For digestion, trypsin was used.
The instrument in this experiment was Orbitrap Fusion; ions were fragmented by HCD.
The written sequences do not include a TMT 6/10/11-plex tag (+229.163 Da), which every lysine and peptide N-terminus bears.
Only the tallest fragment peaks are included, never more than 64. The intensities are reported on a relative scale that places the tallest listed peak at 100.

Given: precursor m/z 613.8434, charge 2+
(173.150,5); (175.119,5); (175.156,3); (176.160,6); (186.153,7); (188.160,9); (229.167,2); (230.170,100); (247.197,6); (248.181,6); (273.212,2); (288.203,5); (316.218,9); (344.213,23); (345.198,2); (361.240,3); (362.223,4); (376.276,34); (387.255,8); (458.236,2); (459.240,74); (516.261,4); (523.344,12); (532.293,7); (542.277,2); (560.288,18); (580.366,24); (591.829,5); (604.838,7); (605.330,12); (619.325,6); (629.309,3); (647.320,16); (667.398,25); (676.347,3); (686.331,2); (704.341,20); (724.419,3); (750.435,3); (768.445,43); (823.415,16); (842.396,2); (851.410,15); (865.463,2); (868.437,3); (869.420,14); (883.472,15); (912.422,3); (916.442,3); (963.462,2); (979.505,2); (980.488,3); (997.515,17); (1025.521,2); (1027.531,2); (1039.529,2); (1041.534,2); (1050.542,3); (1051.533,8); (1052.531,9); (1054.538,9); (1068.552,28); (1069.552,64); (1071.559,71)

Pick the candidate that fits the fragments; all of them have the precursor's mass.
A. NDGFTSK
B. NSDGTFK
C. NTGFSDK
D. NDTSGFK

Option D: NDTSGFK. Tally of matched b and y ions: 7 for A, 6 for B, 4 for C and 12 for D.

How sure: 0.99
Annotated peaks: 376.276 = y1 | 523.344 = y2 | 580.366 = y3 | 667.398 = y4 | 768.445 = y5 | 883.472 = y6 | 344.213 = b1 | 459.240 = b2 | 560.288 = b3 | 647.320 = b4 | 704.341 = b5 | 851.410 = b6 | 750.435 = y5-H2O | 865.463 = y6-H2O | 542.277 = b3-H2O | 629.309 = b4-H2O | 686.331 = b5-H2O | 316.218 = a1 | 532.293 = a3 | 619.325 = a4 | 676.347 = a5 | 823.415 = a6 | 604.838 = p-H2O++ | 605.330 = p-NH3++ | 230.170 = whole tag